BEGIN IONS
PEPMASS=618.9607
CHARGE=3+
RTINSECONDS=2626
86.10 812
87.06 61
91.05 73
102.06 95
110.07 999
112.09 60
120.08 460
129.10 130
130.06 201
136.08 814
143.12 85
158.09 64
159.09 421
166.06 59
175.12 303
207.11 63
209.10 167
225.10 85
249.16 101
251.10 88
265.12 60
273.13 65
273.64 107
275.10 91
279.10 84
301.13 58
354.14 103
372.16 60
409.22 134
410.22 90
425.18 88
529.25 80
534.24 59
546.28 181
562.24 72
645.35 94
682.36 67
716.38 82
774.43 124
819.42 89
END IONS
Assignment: SEHAHYLDWAVHSFR, probability 99%
Modifications: none; Elemental formula: C85H115N25O23; Error: +0.3 ppm; Explained intensity: 79%; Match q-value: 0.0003; Measured neutral mass: 1853.860 Da
Marked peaks: 86.10 = imm L/I, 102.06 = imm E, 110.07 = imm H, 112.09 = imm R-NH3, 120.08 = imm F, 136.08 = imm Y, 158.09 = y1-NH3, 159.09 = imm W, 175.12 = y1, 209.10 = internal HA, 225.10 = internal HS, 273.13 = internal HY-CO, 273.64 = y4 2+, 301.13 = internal HY, 354.14 = b3, 372.16 = internal AHY, 409.22 = y3, 425.18 = b4, 529.25 = y4-NH3, 534.24 = a5, 546.28 = y4, 562.24 = b5, 645.35 = y5, 716.38 = y6

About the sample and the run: Digest: trypsin. Tandem mass spectra were obtained by HCD.